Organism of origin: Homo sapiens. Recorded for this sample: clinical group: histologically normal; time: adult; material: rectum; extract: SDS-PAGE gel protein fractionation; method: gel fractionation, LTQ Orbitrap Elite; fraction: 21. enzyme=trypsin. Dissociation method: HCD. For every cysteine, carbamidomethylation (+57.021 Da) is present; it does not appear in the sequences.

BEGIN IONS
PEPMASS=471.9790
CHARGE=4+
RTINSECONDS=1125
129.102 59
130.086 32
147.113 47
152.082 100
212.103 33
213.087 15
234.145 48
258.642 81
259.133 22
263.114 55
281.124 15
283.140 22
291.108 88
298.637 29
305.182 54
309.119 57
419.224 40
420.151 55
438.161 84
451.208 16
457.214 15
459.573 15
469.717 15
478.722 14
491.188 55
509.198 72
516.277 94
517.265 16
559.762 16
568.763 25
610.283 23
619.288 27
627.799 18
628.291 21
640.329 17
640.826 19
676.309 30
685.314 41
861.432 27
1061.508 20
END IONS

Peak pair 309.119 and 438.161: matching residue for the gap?
The peaks are 129.042 apart, matching glutamate (E) with residue mass 129.043.

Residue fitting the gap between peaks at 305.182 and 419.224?
Peak-to-peak difference 114.042; matches asparagine (N), residue mass 114.043.

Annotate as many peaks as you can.
147.113 -> y1 +K, 234.145 -> y2 +S, 305.182 -> y3 +A, 419.224 -> y4 +N, 516.277 -> y5 +P, 258.642 -> y5^2, 640.329 -> y12^2, 459.573 -> y13^3 +P, 309.119 -> b2 +[Acetyl]-HE, 438.161 -> b3 +E, 509.198 -> b4 +A, 478.722 -> b8^2, 628.291 -> b11^2 +PTT, 685.314 -> b12^2 +N, 457.214 -> b12^3, 129.102 -> y1-18, 130.086 -> y1-17, 291.108 -> b2-18, 420.151 -> b3-18, 491.188 -> b4-18, 469.717 -> b8-18^2, 568.763 -> b10-18^2, 619.288 -> b11-18^2, 676.309 -> b12-18^2, 152.082 -> a1, 281.124 -> a2, 212.103 -> int(NP), 283.140 -> int(PNA), 640.826 -> y12^2+i

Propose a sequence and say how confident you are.
[Acetyl]-HEEAPGHRPTTNPNASK (confident, 99%)

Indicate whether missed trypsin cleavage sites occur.
Zero missed sites.

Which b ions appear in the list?
b2, b3, b4, b8, b11 and b12.

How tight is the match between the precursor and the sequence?
Compared with the calculated m/z (471.9791), the error amounts to -0.3 ppm.